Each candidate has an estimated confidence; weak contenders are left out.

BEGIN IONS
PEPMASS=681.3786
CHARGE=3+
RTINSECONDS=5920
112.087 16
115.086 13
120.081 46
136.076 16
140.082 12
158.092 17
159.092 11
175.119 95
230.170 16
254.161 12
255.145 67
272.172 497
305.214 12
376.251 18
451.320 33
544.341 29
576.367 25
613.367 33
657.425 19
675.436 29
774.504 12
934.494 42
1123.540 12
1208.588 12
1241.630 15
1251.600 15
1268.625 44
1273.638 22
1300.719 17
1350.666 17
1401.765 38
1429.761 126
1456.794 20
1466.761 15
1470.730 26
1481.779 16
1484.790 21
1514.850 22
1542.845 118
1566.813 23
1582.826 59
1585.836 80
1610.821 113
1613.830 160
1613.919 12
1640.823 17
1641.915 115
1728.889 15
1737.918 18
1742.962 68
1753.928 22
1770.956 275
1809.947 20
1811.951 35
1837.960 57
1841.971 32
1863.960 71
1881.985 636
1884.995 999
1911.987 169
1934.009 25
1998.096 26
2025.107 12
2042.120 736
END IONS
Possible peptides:
1. (tmtpro)-GLTVVQTFQELVEPR and a sodium ion in place of a proton (+21.982 Da), position not fixed by the fragments: 90%
Matched peaks: {"112.087": "R-NH3 immonium", "120.081": "F immonium", "158.092": "y1-NH3", "175.119": "y1", "254.161": "y2-H2O", "255.145": "y2-NH3", "272.172": "y2", "305.214": "whole tag", "576.367": "b3", "613.367": "y5", "657.425": "b4-H2O", "675.436": "b4", "774.504": "b5", "1123.540": "y9-NH3", "1251.600": "y10-NH3", "1268.625": "y10", "1350.666": "y11-NH3", "1401.765": "a10", "1429.761": "b10", "1466.761": "y12", "1514.850": "a11", "1542.845": "b11", "1613.919": "a12", "1641.915": "b12", "1742.962": "a13", "1753.928": "b13-NH3", "1770.956": "b13", "2042.120": "precursor"}

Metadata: In terms of species, the sample is from Rattus norvegicus. Sample details: material: hippocampus; time: aged (70 weeks old at start); tmt mix: ethanol gavage and water gavage rats; fraction: 11. Digestion was done with trypsin. Instrument for these spectra: Q Exactive HF.